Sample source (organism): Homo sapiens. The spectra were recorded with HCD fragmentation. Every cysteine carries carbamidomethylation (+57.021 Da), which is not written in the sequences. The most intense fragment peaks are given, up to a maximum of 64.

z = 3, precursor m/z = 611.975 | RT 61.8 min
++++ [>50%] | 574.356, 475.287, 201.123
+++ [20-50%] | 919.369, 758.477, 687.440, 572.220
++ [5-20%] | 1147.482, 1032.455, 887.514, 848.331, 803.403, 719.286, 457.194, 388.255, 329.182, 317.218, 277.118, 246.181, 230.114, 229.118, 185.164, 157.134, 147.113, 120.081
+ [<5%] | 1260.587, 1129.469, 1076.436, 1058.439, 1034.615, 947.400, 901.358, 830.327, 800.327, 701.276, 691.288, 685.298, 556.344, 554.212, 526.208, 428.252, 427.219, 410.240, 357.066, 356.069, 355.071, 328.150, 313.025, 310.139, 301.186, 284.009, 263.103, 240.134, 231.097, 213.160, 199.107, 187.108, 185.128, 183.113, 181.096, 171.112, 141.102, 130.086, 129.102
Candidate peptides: {"DLPTEEDFEALVSAAVK": "99%"}
Monoisotopic mass: 1832.9044 Da
Share of listed intensity explained: 85%
Organism: Homo sapiens
Stretches of unproven order: D1-L2, P3-T4
Peak identities:
- y1, 147.113
- y2, 246.181
- y3, 317.218
- y4, 388.255
- y5, 475.287
- y6, 574.356
- y7, 687.440
- y8, 758.477
- y9, 887.514
- y15 2+, 803.403
- b2, 229.118
- b4, 427.219
- b6, 685.298
- b7, 800.327
- b8, 947.400
- b9, 1076.436
- b10, 1147.482
- y1-H2O, 129.102
- y1-NH3, 130.086
- y6-H2O, 556.344
- b9-H2O, 1058.439
- b10-H2O, 1129.469
- a2, 201.123
- int AL-CO, 157.134
- int AV, 171.112
- int PT-H2O, 181.096
- int AL, 185.128
- int LV-CO, 185.164
- int VS, 187.108
- int PT, 199.107
- int LV, 213.160
- int SAA, 230.114
- int TE, 231.097
- int DF, 263.103
- int FE, 277.118
- int PTE-H2O, 310.139
- int PTE, 328.150
- int VSAA, 329.182
- int PTEE, 457.194
- int PTEED, 572.220
- int PTEEDF, 719.286
- immonium F, 120.081